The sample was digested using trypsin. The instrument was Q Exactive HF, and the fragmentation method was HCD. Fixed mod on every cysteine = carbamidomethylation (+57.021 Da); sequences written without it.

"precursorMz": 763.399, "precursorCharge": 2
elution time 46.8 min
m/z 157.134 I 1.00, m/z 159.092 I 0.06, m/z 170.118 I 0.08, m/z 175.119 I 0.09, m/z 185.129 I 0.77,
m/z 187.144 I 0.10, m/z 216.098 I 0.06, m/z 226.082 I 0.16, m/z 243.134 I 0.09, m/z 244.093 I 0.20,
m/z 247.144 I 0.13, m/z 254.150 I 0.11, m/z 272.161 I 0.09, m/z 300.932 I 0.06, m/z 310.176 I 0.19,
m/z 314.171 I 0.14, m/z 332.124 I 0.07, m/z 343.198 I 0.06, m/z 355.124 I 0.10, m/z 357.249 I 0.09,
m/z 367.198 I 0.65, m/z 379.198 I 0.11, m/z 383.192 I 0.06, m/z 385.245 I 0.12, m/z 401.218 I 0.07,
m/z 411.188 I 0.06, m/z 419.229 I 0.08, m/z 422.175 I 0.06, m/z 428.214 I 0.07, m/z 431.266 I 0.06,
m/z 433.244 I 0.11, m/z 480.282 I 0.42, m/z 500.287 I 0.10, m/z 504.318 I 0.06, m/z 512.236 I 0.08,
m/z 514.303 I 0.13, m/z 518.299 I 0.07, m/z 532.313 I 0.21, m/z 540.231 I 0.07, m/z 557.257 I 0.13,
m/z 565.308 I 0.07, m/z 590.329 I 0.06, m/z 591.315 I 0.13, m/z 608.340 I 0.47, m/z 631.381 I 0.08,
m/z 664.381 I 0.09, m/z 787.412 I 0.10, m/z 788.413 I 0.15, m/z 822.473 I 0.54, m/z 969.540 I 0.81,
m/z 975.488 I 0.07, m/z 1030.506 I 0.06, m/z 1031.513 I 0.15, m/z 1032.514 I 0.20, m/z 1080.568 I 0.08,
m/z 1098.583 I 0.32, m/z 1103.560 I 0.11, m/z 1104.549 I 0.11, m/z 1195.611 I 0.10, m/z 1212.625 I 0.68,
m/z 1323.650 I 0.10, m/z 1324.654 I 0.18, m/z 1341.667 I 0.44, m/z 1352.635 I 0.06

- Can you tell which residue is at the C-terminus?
  That is lysine (K).

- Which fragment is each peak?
  m/z 310.176: y2 +YK
m/z 367.198: y3 +G
m/z 480.282: y4 +L
m/z 608.340: y5 +Q
m/z 822.473: y6 +K(hib)
m/z 969.540: y7 +F
m/z 1098.583: y8 +E
m/z 1212.625: y9 +N
m/z 1341.667: y10 +E
m/z 185.129: b2 +AL
m/z 314.171: b3 +E
m/z 428.214: b4 +N
m/z 557.257: b5 +E
m/z 591.315: y5-NH3
m/z 1080.568: y8-H2O
m/z 1195.611: y9-NH3
m/z 1323.650: y10-H2O
m/z 1324.654: y10-NH3
m/z 411.188: b4-NH3
m/z 540.231: b5-NH3
m/z 157.134: a2
m/z 216.098: EN-CO internal
m/z 226.082: EN-H2O internal
m/z 243.134: LE internal
m/z 244.093: EN internal
m/z 343.198: K(hib)Q internal

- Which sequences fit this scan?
  ALENEFK(hib)QLGYK, good